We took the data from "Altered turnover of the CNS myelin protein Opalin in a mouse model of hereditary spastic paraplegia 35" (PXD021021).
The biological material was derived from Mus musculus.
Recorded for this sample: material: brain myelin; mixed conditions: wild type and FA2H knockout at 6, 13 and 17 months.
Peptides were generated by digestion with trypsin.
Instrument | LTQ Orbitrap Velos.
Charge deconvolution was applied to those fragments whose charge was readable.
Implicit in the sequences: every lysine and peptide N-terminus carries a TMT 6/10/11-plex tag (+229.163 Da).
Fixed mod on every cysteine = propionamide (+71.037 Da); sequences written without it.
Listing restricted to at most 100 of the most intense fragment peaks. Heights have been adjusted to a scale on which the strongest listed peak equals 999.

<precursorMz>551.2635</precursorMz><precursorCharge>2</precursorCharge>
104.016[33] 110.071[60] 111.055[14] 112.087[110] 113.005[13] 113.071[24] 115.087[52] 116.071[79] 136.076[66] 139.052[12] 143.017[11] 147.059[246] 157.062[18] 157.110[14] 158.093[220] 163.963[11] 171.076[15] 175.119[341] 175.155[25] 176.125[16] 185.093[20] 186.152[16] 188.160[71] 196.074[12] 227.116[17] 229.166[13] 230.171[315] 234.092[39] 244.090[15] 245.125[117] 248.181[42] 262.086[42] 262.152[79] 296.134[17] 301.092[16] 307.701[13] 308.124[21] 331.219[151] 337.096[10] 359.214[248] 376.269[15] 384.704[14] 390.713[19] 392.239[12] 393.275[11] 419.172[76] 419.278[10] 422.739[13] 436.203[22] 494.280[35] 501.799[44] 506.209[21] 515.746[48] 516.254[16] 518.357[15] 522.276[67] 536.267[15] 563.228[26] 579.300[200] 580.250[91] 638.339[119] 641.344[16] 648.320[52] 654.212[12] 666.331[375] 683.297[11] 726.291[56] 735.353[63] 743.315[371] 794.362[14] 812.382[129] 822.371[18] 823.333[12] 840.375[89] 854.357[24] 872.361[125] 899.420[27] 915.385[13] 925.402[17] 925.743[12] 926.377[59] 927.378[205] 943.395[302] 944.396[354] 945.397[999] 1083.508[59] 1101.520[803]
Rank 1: EYGSCSR (firm)
Modified residues: only the fixed ones
Precursor error: +0.1 ppm
Matched intensity: 55%
Bonds covered: 6 of 6
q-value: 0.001
Species: Mus musculus
Observed mass: 1100.512 Da
Stretches of unproven order: none
Peak annotations: 175.119 y1 +R, 262.152 y2 +S, 436.203 y3 +C, 580.250 y5 +GS, 743.315 y6 +Y, 359.214 b1 +E, 522.276 b2 +Y, 579.300 b3 +G, 666.331 b4 +S, 840.375 b5 +C, 157.110 y1-H2O, 158.093 y1-NH3, 245.125 y2-NH3, 419.172 y3-NH3, 506.209 y4-NH3, 563.228 y5-NH3, 726.291 y6-NH3, 648.320 b4-H2O, 822.371 b5-H2O, 331.219 a1, 494.280 a2, 638.339 a4, 812.382 a5, 1101.520 p, 308.124 int(YGS), 112.087 immonium R-NH3, 136.076 immonium Y, 230.171 intact tag, 176.125 y1 isotope